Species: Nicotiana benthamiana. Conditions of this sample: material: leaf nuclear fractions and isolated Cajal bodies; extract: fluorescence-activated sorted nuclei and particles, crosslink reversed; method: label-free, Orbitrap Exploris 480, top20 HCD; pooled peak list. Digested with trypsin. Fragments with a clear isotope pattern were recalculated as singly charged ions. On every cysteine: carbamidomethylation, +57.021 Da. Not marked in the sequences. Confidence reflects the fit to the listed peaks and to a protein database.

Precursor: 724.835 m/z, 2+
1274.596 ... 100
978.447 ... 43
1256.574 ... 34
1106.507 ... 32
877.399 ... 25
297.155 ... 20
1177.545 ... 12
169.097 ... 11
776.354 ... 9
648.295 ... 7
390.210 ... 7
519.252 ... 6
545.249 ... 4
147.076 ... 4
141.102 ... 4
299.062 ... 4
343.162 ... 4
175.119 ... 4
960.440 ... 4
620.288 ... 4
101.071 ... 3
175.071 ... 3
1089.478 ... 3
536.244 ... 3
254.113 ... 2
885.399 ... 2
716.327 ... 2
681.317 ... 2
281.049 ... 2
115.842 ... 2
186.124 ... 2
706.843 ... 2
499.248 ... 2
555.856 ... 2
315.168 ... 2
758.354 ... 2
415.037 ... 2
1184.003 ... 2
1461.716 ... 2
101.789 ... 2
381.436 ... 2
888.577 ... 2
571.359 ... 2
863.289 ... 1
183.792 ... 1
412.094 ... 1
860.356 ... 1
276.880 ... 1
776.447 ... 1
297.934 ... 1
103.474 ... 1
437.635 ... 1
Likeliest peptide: SSPAQTTQEESQR
Certainty: confident
Chemical formula: C56H93N19O26; Calculated monoisotopic mass: 1447.6539 Da; Matched intensity: 79%; Bond coverage: 11 of 12; Observed mass: 1447.655 Da; Order not fixed by the main ion series: S11-Q12
Fragment annotation: 101.071: immonium Q; 141.102: internal PA-CO; 147.076: a2; 169.097: internal PA; 175.071: b2; 175.119: y1; 254.113: b3-H2O; 297.155: internal PAQ; 315.168: a4; 343.162: b4; 390.210: y3; 499.248: internal PAQTT; 519.252: y4; 545.249: y9-NH3++; 648.295: y5; 681.317: y12++; 716.327: precursor-NH3++; 776.354: y6; 877.399: y7; 960.440: y8-H2O; 978.447: y8; 1089.478: y9-NH3; 1106.507: y9; 1177.545: y10; 1274.596: y11